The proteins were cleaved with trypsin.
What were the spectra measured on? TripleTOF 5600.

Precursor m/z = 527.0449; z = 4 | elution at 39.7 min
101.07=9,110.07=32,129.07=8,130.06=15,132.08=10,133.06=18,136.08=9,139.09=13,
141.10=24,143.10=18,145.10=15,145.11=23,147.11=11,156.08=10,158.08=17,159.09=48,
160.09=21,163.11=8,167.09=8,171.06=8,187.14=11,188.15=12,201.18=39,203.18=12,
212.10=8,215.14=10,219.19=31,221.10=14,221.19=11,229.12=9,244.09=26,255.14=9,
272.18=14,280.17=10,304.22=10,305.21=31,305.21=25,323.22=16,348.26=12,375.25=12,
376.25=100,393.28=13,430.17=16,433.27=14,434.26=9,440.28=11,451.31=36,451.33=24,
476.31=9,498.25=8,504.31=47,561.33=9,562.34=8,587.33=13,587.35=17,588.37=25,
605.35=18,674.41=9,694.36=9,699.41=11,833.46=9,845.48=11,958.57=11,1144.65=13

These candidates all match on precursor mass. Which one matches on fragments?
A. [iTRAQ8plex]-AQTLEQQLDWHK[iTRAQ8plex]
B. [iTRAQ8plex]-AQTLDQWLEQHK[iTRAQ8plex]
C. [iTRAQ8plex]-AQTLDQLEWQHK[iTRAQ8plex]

B, peptide [iTRAQ8plex]-AQTLDQWLEQHK[iTRAQ8plex].

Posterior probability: 99%
Fragment annotation: imm Q at 101.07, imm H at 110.07, imm W at 159.09, intact tag at 305.21, a1 at 348.26, b1 at 376.25, int DQW at 430.17, y1 at 451.31, a2 at 476.31, b2 at 504.31, b3-H2O at 587.35, y2 at 588.37, b3 at 605.35, y8^2+ at 694.36, y3-NH3 at 699.41, b5 at 833.46, y4 at 845.48, y5 at 958.57, y6 at 1144.65